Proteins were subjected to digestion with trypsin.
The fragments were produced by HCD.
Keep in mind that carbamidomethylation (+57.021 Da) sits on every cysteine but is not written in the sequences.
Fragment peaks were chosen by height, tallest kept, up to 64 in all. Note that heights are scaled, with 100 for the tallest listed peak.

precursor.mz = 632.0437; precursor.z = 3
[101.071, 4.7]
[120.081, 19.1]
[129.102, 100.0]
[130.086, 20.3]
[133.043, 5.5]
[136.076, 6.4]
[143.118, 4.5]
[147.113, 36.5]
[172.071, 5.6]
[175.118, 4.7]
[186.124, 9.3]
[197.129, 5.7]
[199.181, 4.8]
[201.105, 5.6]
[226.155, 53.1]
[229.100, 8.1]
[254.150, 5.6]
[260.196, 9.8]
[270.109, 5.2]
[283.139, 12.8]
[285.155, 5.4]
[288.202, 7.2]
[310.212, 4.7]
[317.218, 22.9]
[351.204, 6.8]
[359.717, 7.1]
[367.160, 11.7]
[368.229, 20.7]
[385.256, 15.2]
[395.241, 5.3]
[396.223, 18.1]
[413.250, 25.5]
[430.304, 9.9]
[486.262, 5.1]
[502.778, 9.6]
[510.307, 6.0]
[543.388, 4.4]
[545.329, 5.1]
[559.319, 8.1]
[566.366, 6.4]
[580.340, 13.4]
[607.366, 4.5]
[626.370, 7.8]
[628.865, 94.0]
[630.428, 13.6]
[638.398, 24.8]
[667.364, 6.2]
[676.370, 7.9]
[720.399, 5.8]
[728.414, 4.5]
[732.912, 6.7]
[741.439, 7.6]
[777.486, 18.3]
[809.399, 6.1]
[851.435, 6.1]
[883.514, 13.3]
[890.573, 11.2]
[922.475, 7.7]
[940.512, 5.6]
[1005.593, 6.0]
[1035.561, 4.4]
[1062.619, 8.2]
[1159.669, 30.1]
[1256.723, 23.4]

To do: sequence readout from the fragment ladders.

The precursor is at m/z 632.0437, its charge is 3+, and its neutral mass is 1893.109 Da.

The y series goes from the C-terminus, and its starting value is water plus a proton (19.018):
y1 147.113: +128.095 = K
y2 260.196: +113.083 = L/I
y3 317.218: +57.022 = G
y4 430.304: +113.086 = L/I
y5 543.388: +113.084 = L/I
y7 777.486: +234.098 = a gap, perhaps A + Y, or F + S, or H + P
y8 890.573: +113.087 = L/I
y9 1005.593: +115.020 = D
y10 1062.619: +57.026 = G
y11 1159.669: +97.050 = P
y12 1256.723: +97.054 = P
From the final y ion to the full peptide (MH+): 637.39 = an open gap

b-ion series, N-terminus onward, starting at 1.007 (a proton):
b2 186.124: +185.117 = a gap, perhaps G + K
b4 413.250: +227.126 = a gap, perhaps A + R, or L/I + N, or Q + V
b5 510.307: +97.057 = P
b6 638.398: +128.091 = K

These steps get as far as (185.117 Da)(227.126 Da)PKPPGDL(234.098 Da)LLGLK, leaving the gaps open. Each L may be isoleucine.

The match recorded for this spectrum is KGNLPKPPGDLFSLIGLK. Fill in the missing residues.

185.117 = KG (calculated 185.116)
227.126 = NL (calculated 227.127)
234.098 = FS (calculated 234.100)
Its calculated mass is 1893.109 Da, and the precursor gives 1893.109.

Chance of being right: 99%
Fragment ions:
147.113 → y_1
260.196 → y_2
317.218 → y_3
430.304 → y_4
543.388 → y_5
777.486 → y_7
890.573 → y_8
1005.593 → y_9
1062.619 → y_10
1159.669 → y_11
580.340 → y_11++
1256.723 → y_12
628.865 → y_12++
741.439 → y_14++
883.514 → y_17++
186.124 → b_2
413.250 → b_4
510.307 → b_5
638.398 → b_6
368.229 → b_7++
502.778 → b_10++
559.319 → b_11++
676.370 → b_13++
732.912 → b_14++
129.102 → y_1-H2O
130.086 → y_1-NH3
283.139 → b_3-NH3
395.241 → b_4-H2O
396.223 → b_4-NH3
359.717 → b_7-NH3++
667.364 → b_13-H2O++
385.256 → a_4
626.370 → prec-NH3+++
172.071 → internal-GN
226.155 → internal-PK
270.109 → internal-PGD
285.155 → internal-GNL
367.160 → internal-PPGD
120.081 → F immonium